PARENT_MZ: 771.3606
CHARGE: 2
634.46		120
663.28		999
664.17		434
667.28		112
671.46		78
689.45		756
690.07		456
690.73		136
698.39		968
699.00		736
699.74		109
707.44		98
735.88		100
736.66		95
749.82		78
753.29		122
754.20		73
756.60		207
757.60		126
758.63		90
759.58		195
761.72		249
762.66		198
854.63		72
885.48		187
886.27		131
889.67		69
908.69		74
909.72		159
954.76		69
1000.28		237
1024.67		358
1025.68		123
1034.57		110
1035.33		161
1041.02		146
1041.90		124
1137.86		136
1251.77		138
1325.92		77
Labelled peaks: 634.46 -> y6; 909.72 -> y8 +FQ; 1024.67 -> y9 +D; 1137.86 -> y10 +L; 908.69 -> b8; 1251.77 -> b11 +EDV; 1025.68 -> y9 isotope
Candidate peptides:
1) GAFELDFQEDVSGK	high
PTMs: none; Monoisotopic mass: 1540.7046 Da; Precursor mass error: +1.4 ppm; Matched intensity: 12%; Bonds covered: 5 of 13; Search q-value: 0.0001; Measured neutral mass: 1540.707 Da; Residues the ladder does not order: G1-E4, F7-Q8, E9-V11, S12-K14

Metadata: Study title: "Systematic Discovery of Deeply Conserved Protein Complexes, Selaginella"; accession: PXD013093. Source organism: Selaginella moellendorffii. Digestion was done with trypsin. Instrument for these spectra: Orbitrap Fusion Lumos. Low-resolution MS/MS; allow 0.5 m/z on fragment masses.